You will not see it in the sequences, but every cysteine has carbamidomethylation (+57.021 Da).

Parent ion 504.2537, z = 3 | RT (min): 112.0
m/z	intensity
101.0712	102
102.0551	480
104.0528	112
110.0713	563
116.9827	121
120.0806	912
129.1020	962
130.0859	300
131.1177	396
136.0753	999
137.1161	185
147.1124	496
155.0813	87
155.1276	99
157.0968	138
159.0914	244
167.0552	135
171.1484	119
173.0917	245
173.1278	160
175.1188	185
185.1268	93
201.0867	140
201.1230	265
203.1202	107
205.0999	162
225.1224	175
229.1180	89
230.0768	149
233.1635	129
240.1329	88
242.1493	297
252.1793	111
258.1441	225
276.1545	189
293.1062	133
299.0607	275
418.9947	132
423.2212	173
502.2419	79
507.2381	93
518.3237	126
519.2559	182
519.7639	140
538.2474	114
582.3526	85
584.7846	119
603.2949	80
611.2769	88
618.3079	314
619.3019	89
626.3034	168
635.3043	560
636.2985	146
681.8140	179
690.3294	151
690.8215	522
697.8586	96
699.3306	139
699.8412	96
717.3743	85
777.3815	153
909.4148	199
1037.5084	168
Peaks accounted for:
immonium Q	101.07
immonium E	102.06
immonium M	104.05
immonium F	120.08
y1-H2O	129.10
y1-NH3	130.09
y1	147.11
b2-NH3	225.12
b2	242.15
y2-H2O	258.14
y2	276.15
y3	423.22
y8²⁺	519.26
y4	538.25
y9²⁺	584.78
b10²⁺	618.31
y10-H2O²⁺	626.30
y10²⁺	635.30
y11-H2O²⁺	690.33
y11-NH3²⁺	690.82
y11²⁺	699.33
y7	909.41
y8	1037.51
Peptide call: LQTMKEELDFQ[+0.9840]K, probability 99%
Molecular formula: C66H107N15O23S
Error: +0.5 ppm
Matched intensity: 50%
Cleavages seen: 9 of 11
Taxon: Homo sapiens
Precursor neutral mass: 1509.739 Da

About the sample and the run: The sample under study is from Homo sapiens. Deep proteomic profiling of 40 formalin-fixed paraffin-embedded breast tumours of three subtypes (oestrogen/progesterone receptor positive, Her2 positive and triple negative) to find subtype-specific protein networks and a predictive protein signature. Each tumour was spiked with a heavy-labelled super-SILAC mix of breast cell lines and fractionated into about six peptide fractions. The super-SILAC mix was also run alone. The peptides result from digestion with trypsin. Peptides were fragmented with HCD.